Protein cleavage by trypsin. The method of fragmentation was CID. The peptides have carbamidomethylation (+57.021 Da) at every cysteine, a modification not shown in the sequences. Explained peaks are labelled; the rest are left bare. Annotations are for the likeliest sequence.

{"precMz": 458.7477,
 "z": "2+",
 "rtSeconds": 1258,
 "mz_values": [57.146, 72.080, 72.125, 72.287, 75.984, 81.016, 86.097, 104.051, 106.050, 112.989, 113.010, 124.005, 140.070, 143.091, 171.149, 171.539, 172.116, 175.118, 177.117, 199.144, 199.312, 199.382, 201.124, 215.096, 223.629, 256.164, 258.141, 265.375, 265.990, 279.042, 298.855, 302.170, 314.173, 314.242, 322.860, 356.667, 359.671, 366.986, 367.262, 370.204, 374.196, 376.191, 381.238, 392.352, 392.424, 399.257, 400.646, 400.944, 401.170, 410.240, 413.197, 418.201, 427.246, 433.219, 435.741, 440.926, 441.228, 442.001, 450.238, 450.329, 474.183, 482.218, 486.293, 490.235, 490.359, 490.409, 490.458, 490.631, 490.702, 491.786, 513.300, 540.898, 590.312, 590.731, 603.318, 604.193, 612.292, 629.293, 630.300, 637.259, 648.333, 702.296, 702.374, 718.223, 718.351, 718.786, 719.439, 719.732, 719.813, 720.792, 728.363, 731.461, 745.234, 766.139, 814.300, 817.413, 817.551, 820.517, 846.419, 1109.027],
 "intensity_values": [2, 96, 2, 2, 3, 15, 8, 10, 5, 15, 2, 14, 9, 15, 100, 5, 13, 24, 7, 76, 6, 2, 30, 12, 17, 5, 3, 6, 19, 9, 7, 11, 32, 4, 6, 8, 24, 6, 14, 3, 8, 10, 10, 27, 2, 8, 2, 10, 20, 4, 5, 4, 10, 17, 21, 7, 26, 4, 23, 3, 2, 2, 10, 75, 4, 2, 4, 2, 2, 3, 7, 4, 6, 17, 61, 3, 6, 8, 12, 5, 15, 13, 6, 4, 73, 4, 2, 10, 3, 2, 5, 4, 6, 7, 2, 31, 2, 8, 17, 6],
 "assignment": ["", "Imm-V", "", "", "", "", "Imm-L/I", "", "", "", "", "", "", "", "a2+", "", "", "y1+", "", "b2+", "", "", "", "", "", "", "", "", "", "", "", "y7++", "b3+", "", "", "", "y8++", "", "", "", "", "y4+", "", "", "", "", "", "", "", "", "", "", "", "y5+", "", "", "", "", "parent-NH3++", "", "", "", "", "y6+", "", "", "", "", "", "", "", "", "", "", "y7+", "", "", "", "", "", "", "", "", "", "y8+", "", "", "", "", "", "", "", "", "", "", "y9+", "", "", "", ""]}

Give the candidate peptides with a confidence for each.
VVDIGGGSGR (confidence 0.99)

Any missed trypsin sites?
Zero.

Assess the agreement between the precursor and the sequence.
Error in ppm: +3.8 (calculated m/z 458.7460).

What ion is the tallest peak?
The peak at m/z 171.149 comes from a2+, that is, the first 2 residues (VV), charge 1+, minus CO.